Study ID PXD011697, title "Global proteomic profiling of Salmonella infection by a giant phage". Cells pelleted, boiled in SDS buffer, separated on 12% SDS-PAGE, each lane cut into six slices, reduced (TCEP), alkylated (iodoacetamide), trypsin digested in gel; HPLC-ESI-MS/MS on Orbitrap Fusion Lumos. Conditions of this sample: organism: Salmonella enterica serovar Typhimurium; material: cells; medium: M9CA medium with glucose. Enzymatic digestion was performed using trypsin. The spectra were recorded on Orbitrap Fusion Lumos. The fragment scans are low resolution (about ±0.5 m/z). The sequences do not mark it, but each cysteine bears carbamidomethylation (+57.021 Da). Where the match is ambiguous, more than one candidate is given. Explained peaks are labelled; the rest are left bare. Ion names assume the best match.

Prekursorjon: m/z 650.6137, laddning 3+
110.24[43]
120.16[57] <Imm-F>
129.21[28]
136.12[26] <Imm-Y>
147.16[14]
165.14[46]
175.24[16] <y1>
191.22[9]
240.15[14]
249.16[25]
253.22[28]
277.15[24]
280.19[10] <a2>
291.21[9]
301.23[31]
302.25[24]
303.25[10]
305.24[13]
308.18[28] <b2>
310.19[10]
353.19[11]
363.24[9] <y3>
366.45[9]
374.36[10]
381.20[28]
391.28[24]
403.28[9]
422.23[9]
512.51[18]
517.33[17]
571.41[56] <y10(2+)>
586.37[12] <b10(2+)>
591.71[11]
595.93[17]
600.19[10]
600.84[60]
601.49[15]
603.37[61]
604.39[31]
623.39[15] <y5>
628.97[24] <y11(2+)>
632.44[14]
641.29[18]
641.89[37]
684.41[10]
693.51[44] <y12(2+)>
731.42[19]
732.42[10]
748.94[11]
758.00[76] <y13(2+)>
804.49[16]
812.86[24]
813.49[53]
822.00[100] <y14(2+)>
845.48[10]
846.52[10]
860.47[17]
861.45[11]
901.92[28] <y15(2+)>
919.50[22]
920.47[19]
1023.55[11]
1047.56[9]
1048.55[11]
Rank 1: FCQEEDSSTSRPYTSR (firm)
PTMs: only the fixed ones
Formula: C79H120N24O32S
Theoretical neutral mass: 1948.8221 Da
Neutral mass: 1948.819 Da